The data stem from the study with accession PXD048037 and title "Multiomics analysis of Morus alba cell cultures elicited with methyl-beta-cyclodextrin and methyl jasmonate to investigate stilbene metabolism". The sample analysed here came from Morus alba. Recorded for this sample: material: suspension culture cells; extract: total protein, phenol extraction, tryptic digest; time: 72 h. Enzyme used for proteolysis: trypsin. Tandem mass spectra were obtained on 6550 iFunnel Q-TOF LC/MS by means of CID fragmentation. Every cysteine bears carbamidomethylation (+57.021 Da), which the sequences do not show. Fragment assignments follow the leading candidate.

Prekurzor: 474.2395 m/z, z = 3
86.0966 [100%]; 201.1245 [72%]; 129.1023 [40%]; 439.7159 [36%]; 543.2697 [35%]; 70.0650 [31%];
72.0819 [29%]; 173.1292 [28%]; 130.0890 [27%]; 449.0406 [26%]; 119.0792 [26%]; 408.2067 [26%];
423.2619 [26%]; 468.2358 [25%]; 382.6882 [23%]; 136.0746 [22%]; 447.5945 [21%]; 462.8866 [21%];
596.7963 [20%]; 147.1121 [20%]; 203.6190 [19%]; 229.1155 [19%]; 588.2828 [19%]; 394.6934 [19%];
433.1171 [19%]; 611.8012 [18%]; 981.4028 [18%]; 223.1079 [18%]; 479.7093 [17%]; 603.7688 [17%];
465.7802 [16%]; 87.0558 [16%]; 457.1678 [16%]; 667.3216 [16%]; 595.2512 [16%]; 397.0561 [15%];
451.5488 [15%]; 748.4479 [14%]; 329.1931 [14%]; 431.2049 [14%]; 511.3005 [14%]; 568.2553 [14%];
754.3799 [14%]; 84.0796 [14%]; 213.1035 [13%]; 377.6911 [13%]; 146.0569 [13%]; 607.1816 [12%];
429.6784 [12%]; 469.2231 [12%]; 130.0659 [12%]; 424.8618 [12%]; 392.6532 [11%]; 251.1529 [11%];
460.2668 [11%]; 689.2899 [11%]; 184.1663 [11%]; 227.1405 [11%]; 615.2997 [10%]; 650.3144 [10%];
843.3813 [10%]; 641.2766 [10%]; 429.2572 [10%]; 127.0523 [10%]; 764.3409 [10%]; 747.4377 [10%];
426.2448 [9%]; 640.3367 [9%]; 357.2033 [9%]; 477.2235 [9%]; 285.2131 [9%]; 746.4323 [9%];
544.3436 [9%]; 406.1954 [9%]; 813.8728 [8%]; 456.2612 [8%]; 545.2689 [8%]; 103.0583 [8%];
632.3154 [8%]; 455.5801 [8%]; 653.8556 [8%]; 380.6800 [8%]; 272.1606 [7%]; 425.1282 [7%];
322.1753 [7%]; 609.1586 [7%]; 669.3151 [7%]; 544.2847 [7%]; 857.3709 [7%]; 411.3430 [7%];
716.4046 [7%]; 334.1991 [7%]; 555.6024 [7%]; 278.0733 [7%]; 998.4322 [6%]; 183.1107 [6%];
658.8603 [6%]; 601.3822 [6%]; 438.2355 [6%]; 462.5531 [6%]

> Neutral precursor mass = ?
(m/z − 1.00728) × 3 = 1419.697 Da.

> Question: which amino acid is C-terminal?
Lysine, i.e. K.

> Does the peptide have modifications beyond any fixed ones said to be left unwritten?
None.

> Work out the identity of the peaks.
147.1121 y1+ +K; 423.2619 y3+ +YL; 667.3216 y5+ +DE; 439.7159 y7++ +PN; 596.7963 y10++ +KAD; 229.1155 b2+ +DL; 543.2697 b5+ +KAD; 640.3367 b6+ +P; 754.3799 b7+ +N; 377.6911 b7++; 998.4322 b9+ +DE; 129.1023 y1-H2O+; 203.6190 y3-NH3++; 650.3144 y5-NH3+; 764.3409 y6-NH3+; 431.2049 y7-NH3++; 588.2828 y10-NH3++; 981.4028 b9-NH3+; 201.1245 a2+; 468.2358 prec-H2O+++; 406.1954 internal EYL; 70.0650 imm(P); 84.0796 imm(K-NH3); 86.0966 imm(L/I); 87.0558 imm(N); 136.0746 imm(Y)

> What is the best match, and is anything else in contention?
DLKADPNDEYLK, 0.95

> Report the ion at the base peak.
The peak at m/z 86.0966 comes from imm(L/I), that is, the immonium ion of leucine or isoleucine.

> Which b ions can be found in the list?
b2, b5, b6, b7 and b9.

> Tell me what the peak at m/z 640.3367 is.
m/z: 640.3367 | Ion: b6+ | Description: the first 6 residues (DLKADP), charge 1+